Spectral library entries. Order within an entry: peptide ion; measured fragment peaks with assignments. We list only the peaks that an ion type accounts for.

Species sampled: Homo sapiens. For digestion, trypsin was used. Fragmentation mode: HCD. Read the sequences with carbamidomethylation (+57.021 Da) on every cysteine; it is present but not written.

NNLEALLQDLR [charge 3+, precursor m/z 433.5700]
101.071; 28 (immonium Q) | 112.087; 53 (immonium R-NH3) | 158.093; 63 (y1-NH3+) | 175.120; 332 (y1+) | 200.139; 19 (int(NL-CO)) |
212.068; 91 (b2-NH3+) | 215.139; 18 (int(LE-CO)) | 228.134; 55 (int(NL)) | 229.093; 215 (b2+) | 243.134; 58 (int(LE)) |
244.093; 23 (int(QD)) | 257.142; 59 (y4-H2O++) | 271.175; 67 (y2-NH3+) | 288.203; 999 (y2+) | 314.173; 89 (int(LEA)) |
325.151; 112 (b3-NH3+) | 342.178; 161 (b3+) | 357.177; 23 (int(NLE)) | 403.230; 179 (y3+) | 454.194; 27 (b4-NH3+) |
471.220; 79 (b4+) | 513.279; 55 (y4-H2O+) | 514.264; 156 (y4-NH3+) | 524.243; 22 (b5-H2O+) | 525.231; 62 (b5-NH3+) |
531.289; 356 (y4+) | 542.257; 55 (b5+) | 644.373; 166 (y5+) | 828.492; 19 (y7+)
Confidence: 0.90

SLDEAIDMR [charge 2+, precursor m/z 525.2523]
158.093; 33 (y1-NH3+) | 173.129; 999 (a2+) | 175.120; 99 (y1+) | 201.124; 191 (b2+) | 217.082; 50 (int(DE-CO)) |
229.120; 20 (int(LD)) | 245.078; 106 (int(DE)) | 289.133; 46 (y2-NH3+) | 298.141; 16 (b3-H2O+) | 306.161; 910 (y2+) |
316.115; 73 (int(DEA)) | 316.152; 71 (b3+) | 421.188; 85 (y3+) | 534.272; 79 (y4+) | 605.310; 189 (y5+) |
716.345; 31 (y6-H2O+) | 734.354; 172 (y6+) | 832.355; 18 (y7-NH3+) | 849.381; 363 (y7+)
Confidence: 0.99

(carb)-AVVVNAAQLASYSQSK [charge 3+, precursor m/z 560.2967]
101.072; 189 (immonium Q) | 115.051; 226 (b1+) | 129.103; 563 (y1-H2O+) | 130.087; 229 (y1-NH3+) | 136.076; 601 (immonium Y) |
147.113; 424 (y1+) | 186.124; 175 (a2+) | 214.119; 999 (b2+) | 234.145; 177 (y2+) | 257.125; 170 (int(NAA)) |
285.156; 238 (int(VNA)) | 298.213; 152 (int(VVV)) | 313.188; 584 (b3+) | 356.193; 125 (int(VNAA)) | 412.256; 150 (b4+) |
449.237; 245 (y4+) | 597.336; 278 (b6+) | 612.301; 207 (y5+) | 699.332; 671 (y6+) | 770.369; 738 (y7+) |
883.454; 357 (y8+) | 994.490; 164 (y9-NH3+) | 1011.513; 188 (y9+) | 1082.551; 152 (y10+)
Confidence: 0.99